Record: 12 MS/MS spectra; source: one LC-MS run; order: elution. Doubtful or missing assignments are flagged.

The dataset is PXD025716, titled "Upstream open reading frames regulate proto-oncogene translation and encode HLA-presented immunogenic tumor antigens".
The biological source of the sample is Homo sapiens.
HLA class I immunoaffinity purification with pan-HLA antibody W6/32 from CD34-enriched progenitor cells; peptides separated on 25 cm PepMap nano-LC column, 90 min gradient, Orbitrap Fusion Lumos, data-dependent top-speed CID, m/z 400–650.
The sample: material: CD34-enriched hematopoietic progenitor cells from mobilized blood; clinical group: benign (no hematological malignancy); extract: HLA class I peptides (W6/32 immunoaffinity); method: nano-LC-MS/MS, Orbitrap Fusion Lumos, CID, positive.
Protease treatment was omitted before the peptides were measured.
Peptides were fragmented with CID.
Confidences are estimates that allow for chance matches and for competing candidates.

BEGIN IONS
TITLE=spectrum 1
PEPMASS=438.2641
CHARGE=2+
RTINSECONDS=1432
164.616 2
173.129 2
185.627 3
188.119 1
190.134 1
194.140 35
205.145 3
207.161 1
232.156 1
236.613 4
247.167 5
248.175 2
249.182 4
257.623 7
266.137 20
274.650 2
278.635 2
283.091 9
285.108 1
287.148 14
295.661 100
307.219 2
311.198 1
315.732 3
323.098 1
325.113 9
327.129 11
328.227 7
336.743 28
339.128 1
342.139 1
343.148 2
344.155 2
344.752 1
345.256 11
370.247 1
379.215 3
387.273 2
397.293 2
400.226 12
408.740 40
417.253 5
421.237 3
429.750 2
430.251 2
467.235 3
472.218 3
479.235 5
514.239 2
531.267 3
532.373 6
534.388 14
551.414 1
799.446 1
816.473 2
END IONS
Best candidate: no confident match

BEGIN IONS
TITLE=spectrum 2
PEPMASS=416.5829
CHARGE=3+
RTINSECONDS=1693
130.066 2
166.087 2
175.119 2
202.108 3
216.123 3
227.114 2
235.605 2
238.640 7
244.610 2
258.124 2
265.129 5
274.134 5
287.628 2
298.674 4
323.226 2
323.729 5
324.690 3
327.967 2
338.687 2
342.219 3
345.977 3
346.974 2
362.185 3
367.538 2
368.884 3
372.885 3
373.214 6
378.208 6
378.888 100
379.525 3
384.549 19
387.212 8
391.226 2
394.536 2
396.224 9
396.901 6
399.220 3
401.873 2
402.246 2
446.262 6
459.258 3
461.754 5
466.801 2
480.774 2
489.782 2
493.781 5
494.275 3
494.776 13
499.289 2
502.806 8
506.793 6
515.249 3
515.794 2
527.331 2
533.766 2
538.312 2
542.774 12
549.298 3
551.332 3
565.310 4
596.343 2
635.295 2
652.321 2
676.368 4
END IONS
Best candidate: SRLGLRYNRL - 0.90
Precursor mass error: +0.8 ppm; Cleavages seen: 6 of 9; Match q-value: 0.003
Peak labels:
227.114,b2-NH3
342.219,b6++
402.246,y3
446.262,y7++
480.774,b8++
502.806,y8++
527.331,b5
565.310,y4

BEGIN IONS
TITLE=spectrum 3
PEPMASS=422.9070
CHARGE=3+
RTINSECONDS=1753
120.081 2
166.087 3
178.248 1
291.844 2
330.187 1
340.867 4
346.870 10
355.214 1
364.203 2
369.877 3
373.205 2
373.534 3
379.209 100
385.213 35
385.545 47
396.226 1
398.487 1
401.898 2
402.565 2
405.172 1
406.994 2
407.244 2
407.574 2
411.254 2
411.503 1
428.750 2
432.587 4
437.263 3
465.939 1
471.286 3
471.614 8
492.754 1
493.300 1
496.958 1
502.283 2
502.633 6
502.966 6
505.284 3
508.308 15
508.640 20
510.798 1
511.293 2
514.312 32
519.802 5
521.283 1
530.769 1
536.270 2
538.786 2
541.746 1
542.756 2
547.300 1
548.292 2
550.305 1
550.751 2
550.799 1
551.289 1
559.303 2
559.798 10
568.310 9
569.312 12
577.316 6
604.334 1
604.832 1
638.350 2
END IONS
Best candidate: not identified

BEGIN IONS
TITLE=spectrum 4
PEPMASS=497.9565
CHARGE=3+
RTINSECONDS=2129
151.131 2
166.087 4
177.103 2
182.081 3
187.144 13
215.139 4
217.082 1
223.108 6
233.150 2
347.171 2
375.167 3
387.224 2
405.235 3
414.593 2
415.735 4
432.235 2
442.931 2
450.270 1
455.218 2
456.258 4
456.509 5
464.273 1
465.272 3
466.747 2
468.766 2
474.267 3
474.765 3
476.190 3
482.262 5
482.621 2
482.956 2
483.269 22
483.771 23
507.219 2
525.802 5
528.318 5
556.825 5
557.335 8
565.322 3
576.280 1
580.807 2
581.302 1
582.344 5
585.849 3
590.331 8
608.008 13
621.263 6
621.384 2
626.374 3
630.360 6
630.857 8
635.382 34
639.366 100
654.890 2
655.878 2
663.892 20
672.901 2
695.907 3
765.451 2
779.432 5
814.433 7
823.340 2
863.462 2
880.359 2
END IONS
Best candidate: TINIHKRIHGVGF - 0.98
Precursor mass error: +0.4 ppm; Cleavages seen: 8 of 12; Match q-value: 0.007
Peak labels:
166.087,y1
187.144,a2
215.139,b2
223.108,y2
464.273,y12+++
525.802,y9++
557.335,b9++
582.344,y10++
585.849,b10++
626.374,b11-H2O++
630.857,y11-NH3++
635.382,b11++
639.366,y11++
654.890,b12-H2O++
663.892,b12++
695.907,y12++

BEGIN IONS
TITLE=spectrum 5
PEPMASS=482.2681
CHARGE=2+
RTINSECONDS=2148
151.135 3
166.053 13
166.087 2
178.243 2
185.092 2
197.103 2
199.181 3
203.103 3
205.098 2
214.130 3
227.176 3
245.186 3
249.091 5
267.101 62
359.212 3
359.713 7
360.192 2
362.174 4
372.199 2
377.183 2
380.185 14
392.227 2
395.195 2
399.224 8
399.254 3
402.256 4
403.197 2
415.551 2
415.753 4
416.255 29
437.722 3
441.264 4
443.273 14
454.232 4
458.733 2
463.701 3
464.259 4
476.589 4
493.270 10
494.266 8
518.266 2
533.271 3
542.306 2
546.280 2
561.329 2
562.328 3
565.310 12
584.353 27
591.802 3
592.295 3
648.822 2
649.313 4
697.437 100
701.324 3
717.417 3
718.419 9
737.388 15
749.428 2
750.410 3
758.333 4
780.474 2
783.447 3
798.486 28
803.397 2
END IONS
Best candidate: GRTGVLITM[+15.9949] - 0.99
Precursor mass error: -0.3 ppm; Cleavages seen: 6 of 8; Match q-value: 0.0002
Peak labels:
166.053,y1
197.103,b2-NH3
199.181,internal LI-CO
203.103,y2-CH4SO
214.130,b2
227.176,internal LI
249.091,y2-H2O
267.101,y2
362.174,y3-H2O
372.199,b4
380.185,y3
493.270,y4
584.353,b6
697.437,b7
750.410,y7
780.474,b8-H2O
798.486,b8

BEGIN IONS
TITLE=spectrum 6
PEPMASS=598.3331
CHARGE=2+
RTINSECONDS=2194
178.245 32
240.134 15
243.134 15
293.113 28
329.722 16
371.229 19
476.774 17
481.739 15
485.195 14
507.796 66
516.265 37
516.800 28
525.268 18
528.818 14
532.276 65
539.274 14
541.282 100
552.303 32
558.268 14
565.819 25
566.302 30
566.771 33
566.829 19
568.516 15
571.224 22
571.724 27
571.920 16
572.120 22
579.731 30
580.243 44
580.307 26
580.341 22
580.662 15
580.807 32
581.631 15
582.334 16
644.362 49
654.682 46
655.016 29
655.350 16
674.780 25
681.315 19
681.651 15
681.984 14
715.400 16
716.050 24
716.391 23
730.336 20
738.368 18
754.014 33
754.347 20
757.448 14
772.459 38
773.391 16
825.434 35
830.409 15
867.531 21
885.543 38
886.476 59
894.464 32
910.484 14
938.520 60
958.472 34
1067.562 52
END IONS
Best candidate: KELSSVKLEY - 0.99
Precursor mass error: +1.7 ppm; Cleavages seen: 7 of 9; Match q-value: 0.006
Peak labels:
240.134,b2-H2O
293.113,y2-H2O
371.229,b3
507.796,b9++
552.303,y4
644.362,b6
772.459,b7
825.434,y7
867.531,b8-H2O
885.543,b8
938.520,y8
1067.562,y9

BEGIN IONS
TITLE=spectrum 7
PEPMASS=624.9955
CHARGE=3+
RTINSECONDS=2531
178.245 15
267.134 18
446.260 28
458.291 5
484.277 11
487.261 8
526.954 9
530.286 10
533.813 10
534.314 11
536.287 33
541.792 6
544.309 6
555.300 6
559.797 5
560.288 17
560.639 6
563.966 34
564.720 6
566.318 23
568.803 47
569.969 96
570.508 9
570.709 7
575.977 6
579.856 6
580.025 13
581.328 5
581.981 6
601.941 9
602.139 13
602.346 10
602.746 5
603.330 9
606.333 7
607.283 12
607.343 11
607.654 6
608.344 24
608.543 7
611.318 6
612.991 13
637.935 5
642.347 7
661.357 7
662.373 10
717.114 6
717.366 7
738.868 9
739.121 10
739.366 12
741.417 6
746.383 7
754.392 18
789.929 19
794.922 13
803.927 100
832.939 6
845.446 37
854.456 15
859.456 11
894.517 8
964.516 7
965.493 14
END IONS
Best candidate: no confident match

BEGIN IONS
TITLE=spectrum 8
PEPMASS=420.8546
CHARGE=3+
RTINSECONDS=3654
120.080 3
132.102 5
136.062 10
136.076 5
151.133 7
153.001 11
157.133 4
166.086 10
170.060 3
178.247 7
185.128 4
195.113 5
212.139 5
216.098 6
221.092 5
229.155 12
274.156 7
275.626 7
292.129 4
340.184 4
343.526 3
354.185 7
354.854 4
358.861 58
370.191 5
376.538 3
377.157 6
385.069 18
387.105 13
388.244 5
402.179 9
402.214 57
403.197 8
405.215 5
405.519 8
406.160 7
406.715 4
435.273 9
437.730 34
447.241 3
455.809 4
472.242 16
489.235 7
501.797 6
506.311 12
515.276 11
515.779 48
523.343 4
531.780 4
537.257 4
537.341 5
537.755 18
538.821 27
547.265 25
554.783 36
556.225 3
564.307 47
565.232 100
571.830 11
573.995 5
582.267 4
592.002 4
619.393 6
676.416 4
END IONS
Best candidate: no confident match

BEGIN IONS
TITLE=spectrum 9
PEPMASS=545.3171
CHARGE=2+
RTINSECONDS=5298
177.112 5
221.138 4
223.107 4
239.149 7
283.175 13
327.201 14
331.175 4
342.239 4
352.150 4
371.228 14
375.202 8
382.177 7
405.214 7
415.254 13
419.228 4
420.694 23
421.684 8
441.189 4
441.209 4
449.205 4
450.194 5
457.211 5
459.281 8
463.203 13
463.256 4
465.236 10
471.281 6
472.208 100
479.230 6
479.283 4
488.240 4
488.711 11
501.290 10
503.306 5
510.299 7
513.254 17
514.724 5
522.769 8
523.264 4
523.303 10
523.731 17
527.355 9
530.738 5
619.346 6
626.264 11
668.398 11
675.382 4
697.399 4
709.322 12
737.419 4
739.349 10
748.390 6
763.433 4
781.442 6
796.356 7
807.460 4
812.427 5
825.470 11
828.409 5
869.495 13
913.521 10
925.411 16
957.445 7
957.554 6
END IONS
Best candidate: no peptide assigned

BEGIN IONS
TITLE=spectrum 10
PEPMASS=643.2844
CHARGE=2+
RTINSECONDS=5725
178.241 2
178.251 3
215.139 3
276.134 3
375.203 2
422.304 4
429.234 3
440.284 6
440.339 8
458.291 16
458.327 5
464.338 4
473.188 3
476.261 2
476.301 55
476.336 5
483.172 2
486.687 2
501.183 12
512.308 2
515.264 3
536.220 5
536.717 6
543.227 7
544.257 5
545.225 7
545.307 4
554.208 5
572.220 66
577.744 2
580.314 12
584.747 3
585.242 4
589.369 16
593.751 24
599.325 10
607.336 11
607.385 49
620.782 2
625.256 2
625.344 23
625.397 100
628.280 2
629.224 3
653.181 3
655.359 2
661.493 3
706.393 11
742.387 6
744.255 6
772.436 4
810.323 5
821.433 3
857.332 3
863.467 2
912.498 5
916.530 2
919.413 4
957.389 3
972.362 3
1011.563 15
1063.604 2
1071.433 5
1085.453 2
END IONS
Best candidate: unassigned

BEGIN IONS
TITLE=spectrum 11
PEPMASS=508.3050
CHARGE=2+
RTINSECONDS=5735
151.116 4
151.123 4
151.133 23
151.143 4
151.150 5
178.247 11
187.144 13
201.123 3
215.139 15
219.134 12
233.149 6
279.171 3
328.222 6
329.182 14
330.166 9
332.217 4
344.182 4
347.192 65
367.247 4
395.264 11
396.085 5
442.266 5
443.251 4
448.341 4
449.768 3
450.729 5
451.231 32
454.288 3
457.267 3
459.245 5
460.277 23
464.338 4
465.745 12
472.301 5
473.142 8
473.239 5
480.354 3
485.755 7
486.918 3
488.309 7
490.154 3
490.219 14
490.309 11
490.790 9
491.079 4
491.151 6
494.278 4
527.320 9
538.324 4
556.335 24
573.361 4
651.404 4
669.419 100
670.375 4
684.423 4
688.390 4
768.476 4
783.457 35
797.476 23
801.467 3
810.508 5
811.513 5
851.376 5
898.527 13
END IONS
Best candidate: LITDIIQLS - 0.75 or SEILIIQSL - 0.20
Peak labels, taking the likeliest candidate:
187.144,internal IT-CO
201.123,y2-H2O
215.139,internal IT
219.134,y2
328.222,b3
329.182,y3-H2O
330.166,y3-NH3
347.192,y3
442.266,y4-H2O
443.251,b4
460.277,y4
538.324,b5-H2O
556.335,b5
573.361,y5
651.404,b6-H2O
669.419,b6
670.375,y6-H2O
688.390,y6
797.476,b7

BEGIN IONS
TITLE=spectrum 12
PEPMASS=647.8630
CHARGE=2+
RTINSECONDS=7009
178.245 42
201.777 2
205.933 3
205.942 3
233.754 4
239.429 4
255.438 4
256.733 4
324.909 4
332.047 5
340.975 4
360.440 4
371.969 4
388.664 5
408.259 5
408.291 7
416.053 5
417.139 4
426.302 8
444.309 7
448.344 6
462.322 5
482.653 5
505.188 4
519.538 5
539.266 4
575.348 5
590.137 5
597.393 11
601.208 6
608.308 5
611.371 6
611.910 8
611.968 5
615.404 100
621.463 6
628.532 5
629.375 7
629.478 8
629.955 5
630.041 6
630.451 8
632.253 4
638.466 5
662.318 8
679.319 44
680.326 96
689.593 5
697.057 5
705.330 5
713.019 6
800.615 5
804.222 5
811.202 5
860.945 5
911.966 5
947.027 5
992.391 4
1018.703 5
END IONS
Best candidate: unknown